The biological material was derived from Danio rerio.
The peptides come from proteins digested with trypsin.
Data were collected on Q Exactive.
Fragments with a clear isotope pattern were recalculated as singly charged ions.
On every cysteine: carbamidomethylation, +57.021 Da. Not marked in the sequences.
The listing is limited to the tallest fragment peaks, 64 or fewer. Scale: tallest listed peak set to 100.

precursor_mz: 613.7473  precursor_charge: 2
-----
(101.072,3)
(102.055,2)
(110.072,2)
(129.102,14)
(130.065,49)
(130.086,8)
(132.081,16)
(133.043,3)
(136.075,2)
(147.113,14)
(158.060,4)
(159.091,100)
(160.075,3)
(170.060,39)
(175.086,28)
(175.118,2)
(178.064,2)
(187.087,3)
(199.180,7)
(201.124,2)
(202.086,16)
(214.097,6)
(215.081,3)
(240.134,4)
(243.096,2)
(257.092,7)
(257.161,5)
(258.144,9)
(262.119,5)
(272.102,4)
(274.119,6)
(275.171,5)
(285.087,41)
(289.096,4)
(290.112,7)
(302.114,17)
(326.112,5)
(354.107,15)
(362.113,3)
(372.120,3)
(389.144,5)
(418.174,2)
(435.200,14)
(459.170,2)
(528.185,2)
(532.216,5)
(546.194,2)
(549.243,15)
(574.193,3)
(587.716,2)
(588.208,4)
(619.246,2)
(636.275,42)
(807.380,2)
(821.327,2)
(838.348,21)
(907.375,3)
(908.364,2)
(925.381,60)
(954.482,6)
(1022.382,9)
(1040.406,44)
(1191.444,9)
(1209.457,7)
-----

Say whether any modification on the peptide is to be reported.
Yes. To report: oxidation on W4.

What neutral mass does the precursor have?
It comes to 1225.480 Da, via (m/z − 1.00728) × 2.

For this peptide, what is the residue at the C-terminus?
Lysine [K].

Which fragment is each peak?
147.11 y1 +K, 275.17 y2 +Q, 435.20 y3 +C, 549.24 y4 +N, 636.28 y5 +S, 838.35 y6 +W[+15.9949], 925.38 y7 +S, 1040.41 y8 +D, 302.11 b2 +WD, 389.14 b3 +S, 129.10 y1-H2O, 130.09 y1-NH3, 257.16 y2-H2O, 258.14 y2-NH3, 418.17 y3-NH3, 532.22 y4-NH3, 619.25 y5-NH3, 821.33 y6-NH3, 907.38 y7-H2O, 274.12 a2, 262.12 internal SW[+15.9949]-CO, 272.10 internal SW[+15.9949]-H2O, 289.10 internal CQ, 290.11 internal SW[+15.9949], 362.11 internal SNC, 101.07 immonium Q, 133.04 immonium C(cam), 159.09 immonium W

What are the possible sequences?
WDSW[+15.9949]SNCQK
Certainty: 90%

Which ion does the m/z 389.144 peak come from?
The peak at m/z 389.144 is assigned to b3, which represents the first 3 residues (WDS), charge 1+.